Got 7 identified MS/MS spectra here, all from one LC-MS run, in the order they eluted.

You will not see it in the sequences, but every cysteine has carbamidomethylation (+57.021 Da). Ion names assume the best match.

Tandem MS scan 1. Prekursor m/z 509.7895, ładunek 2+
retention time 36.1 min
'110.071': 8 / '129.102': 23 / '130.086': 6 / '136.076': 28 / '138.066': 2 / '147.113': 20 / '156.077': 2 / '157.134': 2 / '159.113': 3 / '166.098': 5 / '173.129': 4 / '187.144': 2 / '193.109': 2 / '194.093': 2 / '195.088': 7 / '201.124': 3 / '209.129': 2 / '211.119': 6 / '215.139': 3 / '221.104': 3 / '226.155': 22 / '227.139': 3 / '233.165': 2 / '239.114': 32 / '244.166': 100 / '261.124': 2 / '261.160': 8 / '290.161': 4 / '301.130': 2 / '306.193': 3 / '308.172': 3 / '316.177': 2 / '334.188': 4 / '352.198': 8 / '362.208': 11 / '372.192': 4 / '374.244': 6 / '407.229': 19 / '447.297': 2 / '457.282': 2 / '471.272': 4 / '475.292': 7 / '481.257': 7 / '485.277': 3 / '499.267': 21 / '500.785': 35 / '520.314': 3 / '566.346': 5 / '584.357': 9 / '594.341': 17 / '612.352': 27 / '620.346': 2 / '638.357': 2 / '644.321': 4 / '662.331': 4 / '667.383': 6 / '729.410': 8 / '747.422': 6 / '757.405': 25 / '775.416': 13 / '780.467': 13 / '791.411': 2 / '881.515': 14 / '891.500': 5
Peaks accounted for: imm. H (110.071), y1-H2O (129.102), y1-NH3 (130.086), imm. Y (136.076), y1 (147.113), int. TI-CO (187.144), a2 (211.119), int. TI (215.139), b2-H2O (221.104), y2-H2O (226.155), y2-NH3 (227.139), int. IF-CO (233.165), b2 (239.114), y2 (244.166), int. YP (261.124), int. IF (261.160), b3-H2O (334.188), b3 (352.198), int. TIF (362.208), int. IFI (374.244), y3 (407.229), a4 (471.272), int. TIFI (475.292), b4-H2O (481.257), b4 (499.267), precursor-H2O++ (500.785), y4 (520.314), a5 (584.357), b5-H2O (594.341), b5 (612.352), y5 (667.383), a6 (747.422), b6-H2O (757.405), b6 (775.416), y6 (780.467), y7 (881.515)
Hits:
* HTIFIYPK (near certain, 99%)
Mods: none | Neutral mass: 1017.564 Da | Order not shown by the fragments: none

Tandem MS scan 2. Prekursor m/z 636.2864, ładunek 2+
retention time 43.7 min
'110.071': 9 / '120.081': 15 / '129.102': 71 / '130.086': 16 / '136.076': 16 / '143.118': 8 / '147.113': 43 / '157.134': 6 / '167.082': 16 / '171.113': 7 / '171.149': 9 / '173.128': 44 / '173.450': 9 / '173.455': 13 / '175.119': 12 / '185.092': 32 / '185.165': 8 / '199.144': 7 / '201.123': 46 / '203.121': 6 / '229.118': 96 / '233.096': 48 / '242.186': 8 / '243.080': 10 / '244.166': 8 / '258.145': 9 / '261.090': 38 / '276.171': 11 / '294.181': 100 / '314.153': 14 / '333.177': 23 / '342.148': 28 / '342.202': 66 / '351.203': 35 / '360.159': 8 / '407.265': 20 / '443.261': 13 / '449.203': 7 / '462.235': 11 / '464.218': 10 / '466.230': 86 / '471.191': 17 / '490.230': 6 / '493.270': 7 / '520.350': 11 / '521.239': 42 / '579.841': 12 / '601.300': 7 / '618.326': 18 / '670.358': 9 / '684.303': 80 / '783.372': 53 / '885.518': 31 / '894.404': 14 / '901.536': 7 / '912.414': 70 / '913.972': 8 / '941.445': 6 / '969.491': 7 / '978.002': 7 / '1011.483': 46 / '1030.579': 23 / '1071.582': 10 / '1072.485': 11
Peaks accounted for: y1-H2O (129.102), y1-NH3 (130.086), imm. Y (136.076), y1 (147.113), a2 (233.096), b2-H2O (243.080), y2-H2O (258.145), b2 (261.090), y3 (333.177), b3-H2O (342.148), b3 (360.159), int. EVYG (449.203), y4 (464.218), b4-H2O (471.191), y5 (521.239), y6 (684.303), y7 (783.372), y8-H2O (894.404), y8 (912.414), y9 (1011.483)
Hits:
* EMVEVYGMGEK (near certain, 99%)
Mods: none | Neutral mass: 1270.558 Da | Order not shown by the fragments: E1-M2, G9-E10

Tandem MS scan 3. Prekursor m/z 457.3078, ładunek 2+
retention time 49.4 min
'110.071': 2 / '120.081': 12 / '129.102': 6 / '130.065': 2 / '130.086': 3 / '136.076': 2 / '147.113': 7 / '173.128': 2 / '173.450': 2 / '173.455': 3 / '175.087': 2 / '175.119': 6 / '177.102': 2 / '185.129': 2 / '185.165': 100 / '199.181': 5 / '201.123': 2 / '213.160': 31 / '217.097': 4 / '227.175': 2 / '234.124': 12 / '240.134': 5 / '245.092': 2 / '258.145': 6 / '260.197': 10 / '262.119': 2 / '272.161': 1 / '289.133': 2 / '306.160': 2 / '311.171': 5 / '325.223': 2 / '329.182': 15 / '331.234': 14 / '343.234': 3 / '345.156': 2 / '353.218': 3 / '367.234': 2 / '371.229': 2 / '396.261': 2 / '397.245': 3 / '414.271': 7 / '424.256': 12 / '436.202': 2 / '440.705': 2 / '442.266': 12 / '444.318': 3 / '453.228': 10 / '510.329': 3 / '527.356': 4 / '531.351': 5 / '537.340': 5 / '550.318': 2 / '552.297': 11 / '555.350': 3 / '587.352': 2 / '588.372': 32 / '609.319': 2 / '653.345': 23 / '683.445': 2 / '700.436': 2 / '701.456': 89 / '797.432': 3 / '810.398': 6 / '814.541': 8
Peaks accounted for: y1-H2O (129.102), y1-NH3 (130.086), y1 (147.113), int. SI-CO (173.128), int. IA (185.129), a2 (185.165), int. IL-CO (199.181), int. SI (201.123), b2 (213.160), int. IL (227.175), int. LGS-H2O (240.134), int. LGS (258.145), y2 (260.197), int. SIA (272.161), int. GSIA (329.182), y3 (331.234), int. ILGS (371.229), y4 (444.318), y5 (531.351), y6 (588.372), y7-H2O (683.445), y7 (701.456), y8 (814.541)
Hits:
* VILGSIALK (near certain, 99%)
Mods: none | Neutral mass: 912.601 Da | Order not shown by the fragments: none

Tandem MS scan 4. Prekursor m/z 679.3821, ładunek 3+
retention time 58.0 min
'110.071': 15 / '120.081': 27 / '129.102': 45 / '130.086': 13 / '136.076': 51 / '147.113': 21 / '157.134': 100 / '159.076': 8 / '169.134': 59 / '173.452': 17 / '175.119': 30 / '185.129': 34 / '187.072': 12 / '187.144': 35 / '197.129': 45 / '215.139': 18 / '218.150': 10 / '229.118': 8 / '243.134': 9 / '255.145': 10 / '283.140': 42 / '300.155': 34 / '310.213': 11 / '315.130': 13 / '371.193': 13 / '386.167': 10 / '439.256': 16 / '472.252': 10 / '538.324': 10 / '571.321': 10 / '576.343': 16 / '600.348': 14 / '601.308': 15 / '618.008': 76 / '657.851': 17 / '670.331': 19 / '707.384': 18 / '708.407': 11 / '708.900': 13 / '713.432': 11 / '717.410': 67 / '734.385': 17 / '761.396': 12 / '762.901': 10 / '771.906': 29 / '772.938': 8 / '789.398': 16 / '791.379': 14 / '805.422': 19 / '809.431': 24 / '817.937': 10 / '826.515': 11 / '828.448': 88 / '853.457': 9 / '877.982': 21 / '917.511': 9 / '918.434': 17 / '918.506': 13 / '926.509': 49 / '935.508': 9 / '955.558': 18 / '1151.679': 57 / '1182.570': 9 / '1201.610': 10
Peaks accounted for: imm. H (110.071), y1-H2O (129.102), y1-NH3 (130.086), y1 (147.113), a2 (157.134), b2 (185.129), y2 (218.150), int. IPV (310.213), int. PVLE (439.256), int. PVLEV (538.324), y11++ (601.308), y17+++ (618.008), y12++ (657.851), y13++ (707.384), y14-H2O++ (762.901), y14++ (771.906), y15++ (828.448), b16++ (853.457), y16++ (877.982), y17++ (926.509), y9 (935.508), y11 (1201.610)
Hits:
* AIPVLEVIHEGHHSSVLAK (near certain, 99%)
Mods: none | Neutral mass: 2035.124 Da | Order not shown by the fragments: A1-I2, H9-E10, G11-V16

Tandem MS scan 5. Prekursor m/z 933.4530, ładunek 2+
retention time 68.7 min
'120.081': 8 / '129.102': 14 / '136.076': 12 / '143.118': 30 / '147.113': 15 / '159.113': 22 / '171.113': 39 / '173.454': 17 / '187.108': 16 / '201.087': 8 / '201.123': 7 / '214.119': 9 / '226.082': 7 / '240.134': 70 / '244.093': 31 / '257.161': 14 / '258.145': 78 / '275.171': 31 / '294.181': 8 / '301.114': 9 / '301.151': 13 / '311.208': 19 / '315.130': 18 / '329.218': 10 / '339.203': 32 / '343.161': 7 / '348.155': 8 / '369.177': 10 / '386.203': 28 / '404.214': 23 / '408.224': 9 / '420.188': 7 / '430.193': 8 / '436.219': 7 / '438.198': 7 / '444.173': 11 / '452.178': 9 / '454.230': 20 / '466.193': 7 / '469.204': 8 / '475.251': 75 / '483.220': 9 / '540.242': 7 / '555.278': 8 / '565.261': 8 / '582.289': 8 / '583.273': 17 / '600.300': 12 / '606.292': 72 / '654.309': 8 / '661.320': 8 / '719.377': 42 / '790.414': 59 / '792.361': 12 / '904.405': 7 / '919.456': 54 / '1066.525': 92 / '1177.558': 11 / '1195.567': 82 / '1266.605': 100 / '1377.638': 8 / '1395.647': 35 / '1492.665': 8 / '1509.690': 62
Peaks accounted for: imm. F (120.081), y1-H2O (129.102), a2 (143.118), y1 (147.113), int. SV-CO (159.113), b2 (171.113), int. SV (187.108), int. EA (201.087), int. LS (201.123), int. VN (214.119), int. NE-H2O (226.082), b3-H2O (240.134), int. NE (244.093), y2-H2O (257.161), b3 (258.145), y2 (275.171), int. SVN (301.151), int. NEA (315.130), b4-H2O (339.203), int. VNE (343.161), int. AEF (348.155), y3-H2O (386.203), y3 (404.214), int. SVNE (430.193), int. NEAE (444.173), b5-NH3 (454.230), y4 (475.251), b6-H2O (582.289), b6-NH3 (583.273), b6 (600.300), y5 (606.292), b7-NH3 (654.309), y6 (719.377), y7 (790.414), y8 (919.456), y9 (1066.525), y10-H2O (1177.558), y10 (1195.567), y11 (1266.605), y12-H2O (1377.638), y12 (1395.647), y13-NH3 (1492.665), y13 (1509.690)
Hits:
* GLSVNEAEFEALMAEQK (near certain, 99%)
Mods: none | Neutral mass: 1864.891 Da | Order not shown by the fragments: G1-L2

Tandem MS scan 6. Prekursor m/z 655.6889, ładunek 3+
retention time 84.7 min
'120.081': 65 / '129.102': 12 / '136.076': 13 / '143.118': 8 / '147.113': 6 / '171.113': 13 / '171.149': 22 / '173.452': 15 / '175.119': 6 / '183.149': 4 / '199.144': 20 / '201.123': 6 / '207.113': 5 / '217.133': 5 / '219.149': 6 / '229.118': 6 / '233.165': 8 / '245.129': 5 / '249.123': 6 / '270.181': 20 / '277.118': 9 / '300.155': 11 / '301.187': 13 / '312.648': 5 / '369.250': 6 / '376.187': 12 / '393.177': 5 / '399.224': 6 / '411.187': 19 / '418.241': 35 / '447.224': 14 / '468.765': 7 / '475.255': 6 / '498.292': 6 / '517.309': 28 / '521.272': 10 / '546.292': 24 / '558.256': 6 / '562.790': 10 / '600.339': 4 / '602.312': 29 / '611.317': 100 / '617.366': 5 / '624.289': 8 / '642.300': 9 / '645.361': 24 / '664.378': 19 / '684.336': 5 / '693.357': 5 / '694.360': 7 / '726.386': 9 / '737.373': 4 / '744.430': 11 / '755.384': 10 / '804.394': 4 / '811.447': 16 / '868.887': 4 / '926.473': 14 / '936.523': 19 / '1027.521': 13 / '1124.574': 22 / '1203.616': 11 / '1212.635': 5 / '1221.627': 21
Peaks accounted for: imm. F (120.081), int. VA-CO (143.118), int. VA (171.113), a2 (171.149), y1 (175.119), b2 (199.144), int. VE-CO (201.123), int. VE (229.118), int. EF-CO (249.123), b3 (270.181), int. EF (277.118), int. AVE (300.155), b4 (369.250), int. VEF (376.187), int. VAVE (399.224), int. PPTD (411.187), y4 (418.241), int. AVEF (447.224), int. VEFV (475.255), b5 (498.292), y5 (517.309), int. PPTDF (558.256), y10++ (562.790), y11-H2O++ (602.312), y11++ (611.317), a6 (617.366), b6 (645.361), y6 (664.378), b7 (744.430), y7 (811.447), y8 (926.473), y9 (1027.521), y10 (1124.574), y11-H2O (1203.616), y11 (1221.627)
Hits:
* VVAVEFVPPTDFFVGVSR (near certain, 99%)
Mods: none | Neutral mass: 1964.045 Da | Order not shown by the fragments: G15-S17

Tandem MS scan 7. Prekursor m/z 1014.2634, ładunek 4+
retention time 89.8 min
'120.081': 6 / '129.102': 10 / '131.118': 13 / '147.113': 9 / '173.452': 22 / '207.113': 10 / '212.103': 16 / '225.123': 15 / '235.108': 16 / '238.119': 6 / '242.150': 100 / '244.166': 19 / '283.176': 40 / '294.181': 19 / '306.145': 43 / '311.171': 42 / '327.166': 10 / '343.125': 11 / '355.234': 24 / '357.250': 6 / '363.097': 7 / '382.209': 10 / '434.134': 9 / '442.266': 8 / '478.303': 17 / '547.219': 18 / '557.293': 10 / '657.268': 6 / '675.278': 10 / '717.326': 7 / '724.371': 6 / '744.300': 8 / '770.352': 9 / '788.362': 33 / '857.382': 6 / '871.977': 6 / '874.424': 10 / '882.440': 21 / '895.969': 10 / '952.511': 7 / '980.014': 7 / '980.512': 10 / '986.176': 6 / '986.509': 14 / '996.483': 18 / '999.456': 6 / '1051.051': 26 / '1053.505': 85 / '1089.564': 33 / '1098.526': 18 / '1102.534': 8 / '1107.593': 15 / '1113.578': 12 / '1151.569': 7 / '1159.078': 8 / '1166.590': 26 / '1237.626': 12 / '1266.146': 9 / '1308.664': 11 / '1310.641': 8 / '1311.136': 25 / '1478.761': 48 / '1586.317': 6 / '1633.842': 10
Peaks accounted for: imm. F (120.081), y1-H2O (129.102), y1 (147.113), int. PGG (212.103), b2-NH3 (225.123), b2 (242.150), y2 (294.181), int. PGGV (311.171), int. PSAA (327.166), b3 (355.234), int. SDC (363.097), int. SDCA (434.134), b4 (442.266), y4 (478.303), b5 (557.293), b6 (717.326), y6 (724.371), b7-H2O (770.352), b7 (788.362), y8 (882.440), y29+++ (986.176), y29+++ iso1 (986.509), y9 (996.483), b10 (999.456), y10 (1053.505), y33+++ (1089.564), b11 (1098.526), y21++ (1102.534), y22++ (1159.078), y11 (1166.590), y12 (1237.626), y24++ (1266.146), y13 (1308.664), y29++ (1478.761), y33++ (1633.842)
Hits:
* LQLSDCAPGGVPSAAVTILHDGKEITDAAIGNGTMDAIFK (near certain, 99%)
Mods: only the fixed ones | Neutral mass: 4053.024 Da | Order not shown by the fragments: L1-Q2, P8-G10, P12-V16, T17-I18, H20-D27, G33-T34, M35-D36, A37-I38

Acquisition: The study's record names Sulfurospirillum multivorans and Sulfurospirillum cavolei NBRC 109482. Sample conditions: material: cells; extract: crude extract, short SDS gel cleanup. Enzymatic digestion was performed using trypsin. Instrument: Orbitrap Fusion; fragmentation: HCD.